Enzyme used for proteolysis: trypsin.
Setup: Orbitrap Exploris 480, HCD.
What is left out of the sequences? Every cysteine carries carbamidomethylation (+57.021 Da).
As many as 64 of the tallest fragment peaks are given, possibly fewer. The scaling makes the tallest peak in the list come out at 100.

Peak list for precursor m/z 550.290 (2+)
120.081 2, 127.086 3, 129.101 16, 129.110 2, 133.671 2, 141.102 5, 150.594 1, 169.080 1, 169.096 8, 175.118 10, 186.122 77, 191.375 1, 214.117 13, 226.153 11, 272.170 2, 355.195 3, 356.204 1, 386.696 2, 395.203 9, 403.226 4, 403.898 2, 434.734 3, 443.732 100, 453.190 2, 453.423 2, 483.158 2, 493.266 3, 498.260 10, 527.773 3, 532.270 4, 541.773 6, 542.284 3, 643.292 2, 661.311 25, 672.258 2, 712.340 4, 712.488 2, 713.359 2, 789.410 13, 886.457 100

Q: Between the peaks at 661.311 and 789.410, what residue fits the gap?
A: The separation is 128.099, consistent with lysine (K) at residue mass 128.095.

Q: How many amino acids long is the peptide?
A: 9 residues long.

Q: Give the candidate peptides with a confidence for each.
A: NVPKEEVER
Reliability: very strong

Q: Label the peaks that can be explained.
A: 175.118 = y1 | 186.122 = a2 | 214.117 = b2 | 226.153 = int(PK) | 355.195 = int(PKE) | 386.696 = y6-NH3²⁺ | 395.203 = y6²⁺ | 403.226 = y3 | 443.732 = y7²⁺ | 493.266 = y8²⁺ | 532.270 = y4 | 541.773 = precursor-NH3²⁺ | 661.311 = y5 | 789.410 = y6 | 886.457 = y7

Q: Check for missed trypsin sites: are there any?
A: Missed cleavages: 1; C-terminal to K4.

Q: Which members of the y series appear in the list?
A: y1, y3, y4, y5, y6, y7 and y8.

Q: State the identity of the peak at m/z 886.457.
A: m/z 886.457 is due to y7, that is, the last 7 residues (PKEEVER), charge 1+.

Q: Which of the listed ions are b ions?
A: b2.